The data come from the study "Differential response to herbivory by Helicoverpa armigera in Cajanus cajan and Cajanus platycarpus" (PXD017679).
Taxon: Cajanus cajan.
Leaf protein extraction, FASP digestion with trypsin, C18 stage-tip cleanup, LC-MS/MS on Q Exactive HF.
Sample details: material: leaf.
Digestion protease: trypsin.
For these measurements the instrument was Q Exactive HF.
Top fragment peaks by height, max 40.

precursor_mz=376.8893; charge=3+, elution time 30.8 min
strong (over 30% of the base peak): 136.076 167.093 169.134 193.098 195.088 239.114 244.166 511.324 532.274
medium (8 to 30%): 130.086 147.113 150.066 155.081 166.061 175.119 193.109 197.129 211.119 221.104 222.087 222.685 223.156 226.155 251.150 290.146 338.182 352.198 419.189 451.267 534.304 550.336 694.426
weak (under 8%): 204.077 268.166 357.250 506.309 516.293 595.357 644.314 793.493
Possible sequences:
1. THPVVTHLPK, firm, 99%
PTMs: none | Molecular formula: C52H85N15O13 | Mass error: +0.8 ppm | Backbone bonds with an ion: 7 of 9
Peak annotations: y1 = 147.11; y2 = 244.17; y3 = 357.25; y5 = 595.36; y6 = 694.43; y7 = 793.49; b2 = 239.11; b5 = 534.30; y1-NH3 = 130.09; y2-H2O = 226.16; b2-H2O = 221.10; b5-H2O = 516.29; a2 = 211.12; a5 = 506.31; int VTH = 338.18; int THL = 352.20; int VTHL = 451.27